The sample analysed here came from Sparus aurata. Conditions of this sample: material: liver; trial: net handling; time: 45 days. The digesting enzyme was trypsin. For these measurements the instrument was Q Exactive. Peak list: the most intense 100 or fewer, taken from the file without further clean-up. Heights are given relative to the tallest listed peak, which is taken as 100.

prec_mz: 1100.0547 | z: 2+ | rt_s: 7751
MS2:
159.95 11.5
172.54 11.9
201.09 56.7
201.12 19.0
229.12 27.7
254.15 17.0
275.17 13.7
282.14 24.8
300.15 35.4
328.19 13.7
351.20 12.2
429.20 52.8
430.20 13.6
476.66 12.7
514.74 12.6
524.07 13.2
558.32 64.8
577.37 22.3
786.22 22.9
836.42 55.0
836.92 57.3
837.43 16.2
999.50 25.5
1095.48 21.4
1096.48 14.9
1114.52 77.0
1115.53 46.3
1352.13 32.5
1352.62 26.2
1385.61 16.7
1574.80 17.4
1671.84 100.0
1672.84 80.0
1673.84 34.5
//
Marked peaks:
ion	m/z
AE internal	201.09
a2	201.12
b2	229.12
PGV internal	254.15
y2	275.17
b3-H2O	282.14
b3	300.15
VPPG internal	351.20
b4	429.20
b4 isotope	430.20
y5	558.32
PPGVLI internal	577.37
y15^2	836.42
y15^2 isotope	836.92
y15^2 2nd isotope	837.43
y9	1095.48
y9 isotope	1096.48
y14	1574.80
y15	1671.84
y15 isotope	1672.84
y15 2nd isotope	1673.84
Candidates, best first:
1. EVAEVPPGVLIFC[Carbamidomethyl]DDPSVQK, 90%
Modifications: carbamidomethylation on C13 | Elemental formula: C98H155N23O32S | Calculated monoisotopic mass: 2198.0929 Da | Precursor mass error: +0.9 ppm | Share of listed intensity explained: 70% | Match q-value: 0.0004 | Protein match: Cystatin kininogen-type domain-containing protein (kng1, A0A671TP38) | Residues whose order the peaks leave open: E1-V2, P7-I11, F12-D15, P16-V18, Q19-K20